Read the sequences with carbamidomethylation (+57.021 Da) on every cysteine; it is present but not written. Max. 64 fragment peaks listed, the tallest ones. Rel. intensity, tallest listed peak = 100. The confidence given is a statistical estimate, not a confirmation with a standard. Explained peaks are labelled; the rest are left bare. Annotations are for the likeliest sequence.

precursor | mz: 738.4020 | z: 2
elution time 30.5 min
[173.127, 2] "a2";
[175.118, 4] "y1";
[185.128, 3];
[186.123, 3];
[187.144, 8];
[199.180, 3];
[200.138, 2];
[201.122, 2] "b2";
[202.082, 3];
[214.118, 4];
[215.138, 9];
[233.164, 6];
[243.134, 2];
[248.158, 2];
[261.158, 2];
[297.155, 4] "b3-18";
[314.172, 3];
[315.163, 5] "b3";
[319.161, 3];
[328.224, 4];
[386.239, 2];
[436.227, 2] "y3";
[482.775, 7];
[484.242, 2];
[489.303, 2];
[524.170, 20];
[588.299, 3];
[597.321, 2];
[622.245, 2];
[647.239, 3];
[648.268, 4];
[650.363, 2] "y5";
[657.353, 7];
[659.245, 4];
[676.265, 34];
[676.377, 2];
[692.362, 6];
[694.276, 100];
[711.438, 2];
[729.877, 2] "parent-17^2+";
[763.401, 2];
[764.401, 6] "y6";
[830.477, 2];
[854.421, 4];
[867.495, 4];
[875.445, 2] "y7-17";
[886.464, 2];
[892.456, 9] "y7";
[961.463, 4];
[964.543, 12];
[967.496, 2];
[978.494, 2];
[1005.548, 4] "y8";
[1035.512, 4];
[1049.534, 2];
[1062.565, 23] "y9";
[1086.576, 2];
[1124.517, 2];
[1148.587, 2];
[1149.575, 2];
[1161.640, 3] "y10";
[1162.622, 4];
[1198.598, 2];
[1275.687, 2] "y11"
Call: ISNVGLQNTLNFR - 0.99
Formula: C64H106N20O20
Calculated mass: 1474.7892 Da
Precursor mass error: +0.1 ppm
Explained intensity: 19%
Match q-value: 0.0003
Observed mass: 1474.789 Da

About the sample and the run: Sample source (organism): Nicotiana benthamiana. Experimental condition: material: leaf. Digest: trypsin. Instrument: Q Exactive, HCD.